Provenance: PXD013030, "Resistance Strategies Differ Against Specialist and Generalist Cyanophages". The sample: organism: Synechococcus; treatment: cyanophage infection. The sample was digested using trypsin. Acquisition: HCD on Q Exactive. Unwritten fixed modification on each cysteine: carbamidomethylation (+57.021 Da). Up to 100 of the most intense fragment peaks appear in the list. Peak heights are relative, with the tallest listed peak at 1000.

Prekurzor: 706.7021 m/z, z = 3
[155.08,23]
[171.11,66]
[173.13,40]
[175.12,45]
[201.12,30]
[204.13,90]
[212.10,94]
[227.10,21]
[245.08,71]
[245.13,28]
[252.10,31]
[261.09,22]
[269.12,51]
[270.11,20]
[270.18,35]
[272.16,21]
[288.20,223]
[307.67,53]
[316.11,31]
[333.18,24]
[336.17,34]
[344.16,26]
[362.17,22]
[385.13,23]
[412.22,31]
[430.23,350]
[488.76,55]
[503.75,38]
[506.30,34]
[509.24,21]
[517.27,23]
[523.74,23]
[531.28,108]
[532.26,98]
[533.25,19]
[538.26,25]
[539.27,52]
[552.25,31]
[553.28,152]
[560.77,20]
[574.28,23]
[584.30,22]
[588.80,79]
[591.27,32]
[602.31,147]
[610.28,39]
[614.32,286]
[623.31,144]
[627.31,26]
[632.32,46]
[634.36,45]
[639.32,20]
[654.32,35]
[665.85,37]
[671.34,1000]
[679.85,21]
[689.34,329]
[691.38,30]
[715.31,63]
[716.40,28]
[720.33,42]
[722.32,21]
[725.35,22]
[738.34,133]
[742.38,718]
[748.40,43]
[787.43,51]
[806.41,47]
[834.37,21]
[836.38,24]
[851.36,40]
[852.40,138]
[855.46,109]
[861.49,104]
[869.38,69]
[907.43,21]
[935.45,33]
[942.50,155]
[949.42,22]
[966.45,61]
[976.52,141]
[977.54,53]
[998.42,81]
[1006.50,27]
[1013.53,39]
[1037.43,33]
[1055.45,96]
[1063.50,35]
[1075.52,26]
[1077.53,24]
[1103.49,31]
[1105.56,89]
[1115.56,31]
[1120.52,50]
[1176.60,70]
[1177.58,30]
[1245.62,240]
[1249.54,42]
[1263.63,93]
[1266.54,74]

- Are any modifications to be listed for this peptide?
  No modifications to list.

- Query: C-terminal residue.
  Arginine [R].

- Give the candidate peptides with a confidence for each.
  1. AVVVHGAGGLDEASLAGPNDLR (99%)

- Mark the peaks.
  671.34 (y6), 742.38 (y7), 614.32 (y5), 1245.62 (b14-H2O), 288.20 (y2), 942.50 (y9), 553.28 (b12^2), 623.31 (b14-H2O^2), 976.52 (b11), 855.46 (y8), 861.49 (b10), 212.10 (int. PN), 1263.63 (b14), 1105.56 (b12), 588.80 (b13^2), 245.08 (int. DE), 1176.60 (b13), 171.11 (b2), 488.76 (b11^2), 307.67 (y5^2), 269.12 (int. GPN), 632.32 (b14^2), 175.12 (y1), 634.36 (b7), 748.40 (b9), 173.13 (int. SL-CO), 1013.53 (y10), 654.32 (y6-NH3), 270.18 (b3), 336.17 (y6^2), 506.30 (b5), 316.11 (int. DEA), 201.12 (int. SL), 691.38 (b8), 155.08 (int. GP), 517.27 (y4), 725.35 (y7-NH3), 272.16 (int. ASL), 907.43 (b20-NH3^2), 679.85 (b15-H2O^2)
Further peaks fit a co-eluting peptide: FPYTTQMEGPNYSATPEGK/3 at m/z 706.65, with 204.13 (y2), 245.13 (b2), 333.18 (y3), 430.23 (y4), 509.24 (b4), 531.28 (y5), 602.31 (y6), 610.28 (b5), 689.34 (y7), 738.34 (b6), 852.40 (y8), 869.38 (b7), 966.45 (y9), 998.42 (b8), 1055.45 (b9), 1063.50 (y10), 1120.52 (y11), 1266.54 (b11)